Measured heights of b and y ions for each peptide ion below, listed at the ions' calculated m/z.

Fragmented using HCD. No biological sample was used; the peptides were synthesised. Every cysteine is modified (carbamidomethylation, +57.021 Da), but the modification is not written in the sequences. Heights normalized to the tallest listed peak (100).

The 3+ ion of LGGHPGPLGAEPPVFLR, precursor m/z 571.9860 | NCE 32
171.113 = 1 b2
175.119 = 4 y1
260.137 = 1 b6^2
288.203 = 2 y2
308.664 = 1 b7^2
316.200 = 21 y5^2
364.726 = 100 y6^2
393.716 = 4 b9^2
429.235 = 6 b10^2
435.271 = 9 y3
462.246 = 1 b5
493.277 = 5 y9^2
493.756 = 3 b11^2
519.267 = 6 b6
534.340 = 8 y4
542.283 = 1 b12^2
616.320 = 5 b7
631.393 = 62 y5
675.382 = 2 y13^2
728.445 = 97 y6
786.426 = 19 b9
800.933 = 1 y16^2
857.463 = 36 b10
928.525 = 2 y8
985.547 = 4 y9
986.505 = 32 b11

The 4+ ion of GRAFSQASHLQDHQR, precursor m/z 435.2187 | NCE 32
175.119 = 45 y1
214.130 = 28 b2
220.622 = 23 y3^2
260.137 = 15 b5^2
285.167 = 50 b3
303.178 = 48 y2
311.827 = 20 y7^3
324.167 = 5 b6^2
340.837 = 9 y8^3
342.165 = 10 y5^2
398.707 = 25 y6^2
403.201 = 7 b8^2
432.235 = 92 b4
440.236 = 100 y3
467.236 = 85 y7^2
471.731 = 8 b9^2
510.752 = 50 y8^2
519.267 = 58 b5
528.273 = 7 b10^2
546.271 = 52 y9^2
555.263 = 44 y4
592.302 = 5 b11^2
647.326 = 35 b6
653.816 = 6 y11^2
683.322 = 83 y5
718.345 = 8 b13^2
718.363 = 8 b7
796.406 = 84 y6
805.395 = 8 b8

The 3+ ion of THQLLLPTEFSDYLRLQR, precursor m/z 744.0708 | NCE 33
175.119 = 16 y1
239.114 = 100 b2
303.178 = 2 y2
367.172 = 42 b3
416.262 = 4 y3
424.759 = 17 y6^2
480.257 = 17 b4
482.272 = 2 y7^2
525.788 = 1 y8^2
593.341 = 11 b5
599.322 = 10 y9^2
663.844 = 2 y10^2
706.425 = 6 b6
714.367 = 3 y11^2
762.894 = 78 y12^2
819.436 = 34 y13^2
848.510 = 14 y6
875.978 = 42 y14^2
932.520 = 53 y15^2
963.537 = 1 y7
996.549 = 60 y16^2
1050.569 = 1 y8
1180.636 = 3 b10
1197.637 = 2 y9
1326.680 = 1 y10
1524.781 = 5 y12

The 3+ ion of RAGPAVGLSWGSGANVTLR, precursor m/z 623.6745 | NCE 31
175.119 = 18 y1
288.203 = 9 y2
305.177 = 11 b7^2
361.719 = 5 b8^2
389.251 = 17 y3
405.235 = 11 b9^2
453.257 = 16 b5
488.319 = 9 y4
530.780 = 6 y10^2
552.325 = 24 b6
602.362 = 24 y5
609.347 = 62 b7
673.399 = 13 y6
722.431 = 47 b8
730.421 = 37 y7
809.463 = 57 b9
817.453 = 44 y8
821.439 = 6 y17^2
874.474 = 100 y9
995.542 = 9 b10
1052.564 = 7 b11
1060.553 = 19 y10
1147.585 = 14 y11

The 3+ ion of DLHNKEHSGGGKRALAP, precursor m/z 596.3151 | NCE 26
116.071 = 33 y1
187.108 = 7 y2
366.177 = 16 b3
437.712 = 14 b7^2
457.264 = 15 y10^2
481.228 = 13 b8^2
509.739 = 9 b9^2
525.794 = 12 y11^2
590.315 = 100 y12^2
654.363 = 13 y13^2
711.384 = 34 y14^2
779.914 = 18 y15^2
800.919 = 15 b15^2
826.489 = 7 y9
836.437 = 69 b16^2
836.456 = 69 y16^2
913.521 = 17 y10

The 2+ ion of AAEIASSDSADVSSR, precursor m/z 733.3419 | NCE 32
143.081 = 36 b2
175.119 = 4 y1
262.151 = 3 y2
272.124 = 66 b3
349.183 = 12 y3
385.208 = 17 b4
448.251 = 22 y4
456.245 = 5 b5
541.241 = 1 y11^2
543.277 = 2 b6
563.278 = 6 y5
634.315 = 5 y6
721.348 = 27 y7
836.374 = 20 y8
923.406 = 34 y9
1010.439 = 88 y10
1081.476 = 100 y11
1194.560 = 18 y12
1323.602 = 1 y13

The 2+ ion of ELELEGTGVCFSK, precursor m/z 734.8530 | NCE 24
147.113 = 7 y1
234.145 = 11 y2
243.134 = 38 b2
372.177 = 45 b3
381.213 = 9 y3
485.261 = 10 b4
492.726 = 2 y9^2
541.244 = 20 y4
549.268 = 3 y10^2
613.790 = 7 y11^2
614.303 = 14 b5
640.312 = 8 y5
670.332 = 3 y12^2
671.325 = 3 b6
697.334 = 27 y6
772.372 = 3 b7
798.381 = 14 y7
829.394 = 3 b8
855.403 = 100 y8
928.462 = 3 b9
984.445 = 62 y9
1097.530 = 36 y10
1226.572 = 20 y11

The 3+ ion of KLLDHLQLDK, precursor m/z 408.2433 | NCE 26
147.113 = 27 y1
242.186 = 2 b2
262.140 = 17 y2
304.182 = 9 b5^2
308.687 = 7 y5^2
355.270 = 1 b3
360.724 = 5 b6^2
375.224 = 17 y3
377.216 = 26 y6^2
424.753 = 11 b7^2
434.730 = 20 y7^2
470.297 = 8 b4
481.295 = 6 b8^2
491.272 = 69 y8^2
503.282 = 30 y4
538.809 = 24 b9^2
547.814 = 100 y9^2
607.356 = 24 b5
616.366 = 29 y5
753.425 = 11 y6
868.452 = 22 y7
981.536 = 3 y8

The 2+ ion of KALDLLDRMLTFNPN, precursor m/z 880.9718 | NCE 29
133.061 = 4 y1
200.139 = 3 b2
230.114 = 100 y2
313.223 = 3 b3
344.156 = 17 y3
428.250 = 7 b4
491.225 = 2 y4
528.797 = 2 b9^2
541.334 = 4 b5
585.339 = 3 b10^2
592.273 = 4 y5
635.863 = 6 b11^2
654.419 = 3 b6
709.397 = 10 b12^2
766.419 = 51 b13^2
769.445 = 3 b7
781.406 = 1 y13^2
814.945 = 10 b14^2
925.547 = 1 b8
992.498 = 4 y8
1056.587 = 3 b9
1107.525 = 4 y9
1169.671 = 12 b10
1220.609 = 5 y10
1270.719 = 4 b11
1333.693 = 4 y11
1417.787 = 8 b12
1448.720 = 1 y12
1531.830 = 12 b13
1561.804 = 2 y13

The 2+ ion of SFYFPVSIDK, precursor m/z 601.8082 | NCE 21
147.113 = 1 y1
235.108 = 59 b2
262.140 = 3 y2
329.692 = 5 y6^2
375.224 = 1 y3
398.171 = 50 b3
403.226 = 1 y7^2
462.256 = 4 y4
484.758 = 20 y8^2
545.239 = 13 b4
558.292 = 4 y9^2
561.324 = 1 y5
642.292 = 1 b5
658.377 = 92 y6
741.361 = 1 b6
805.445 = 59 y7
828.393 = 1 b7
941.477 = 1 b8
968.509 = 100 y8
1056.504 = 1 b9
1115.577 = 1 y9